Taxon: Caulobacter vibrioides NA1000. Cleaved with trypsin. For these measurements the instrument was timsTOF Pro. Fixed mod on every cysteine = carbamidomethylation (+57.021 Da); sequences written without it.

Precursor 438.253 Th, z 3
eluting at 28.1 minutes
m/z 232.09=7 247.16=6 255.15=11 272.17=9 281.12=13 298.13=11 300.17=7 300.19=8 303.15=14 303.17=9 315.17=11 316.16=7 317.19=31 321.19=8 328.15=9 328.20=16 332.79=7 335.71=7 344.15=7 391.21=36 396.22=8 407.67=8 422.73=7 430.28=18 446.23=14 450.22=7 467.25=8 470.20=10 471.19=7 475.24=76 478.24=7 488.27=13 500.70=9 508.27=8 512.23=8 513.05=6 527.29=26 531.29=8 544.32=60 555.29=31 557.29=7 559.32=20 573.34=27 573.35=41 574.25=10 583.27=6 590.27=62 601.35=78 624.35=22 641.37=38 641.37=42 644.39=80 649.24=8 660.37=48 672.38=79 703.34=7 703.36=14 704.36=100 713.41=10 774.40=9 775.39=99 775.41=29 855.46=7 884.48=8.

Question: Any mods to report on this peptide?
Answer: No, there is none to report.

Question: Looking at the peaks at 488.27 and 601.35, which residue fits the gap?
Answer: Gap: 113.08 | Match: leucine or isoleucine (L/I) | Residue mass: 113.08

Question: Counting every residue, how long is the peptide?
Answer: 12 residues in total.

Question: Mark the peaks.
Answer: 317.19 = y3, 430.28 = y4, 544.32 = y5, 641.37 = y6, 321.19 = y6^2+, 391.21 = b3, 488.27 = b4, 601.35 = b5, 672.38 = b6, 300.17 = y3-17, 527.29 = y5-17, 624.35 = y6-17, 303.15 = b2-17, 573.35 = a5, 644.39 = a6

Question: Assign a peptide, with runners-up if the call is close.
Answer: YRAPLAPNIAAR 0.90; YRAPLAPNLAAR 0.10
I/L variants: identical fragment masses.

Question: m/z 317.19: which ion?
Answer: At m/z 317.19 the ion is y3, which denotes the last 3 residues (AAR), charge 1+.

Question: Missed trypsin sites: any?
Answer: Missed after R2; count 1.

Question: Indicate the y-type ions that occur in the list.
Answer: y3, y4, y5 and y6.

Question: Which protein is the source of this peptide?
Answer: ATP-dependent dethiobiotin synthetase BioD (bioD, B8GVE1), residues 74 to 85.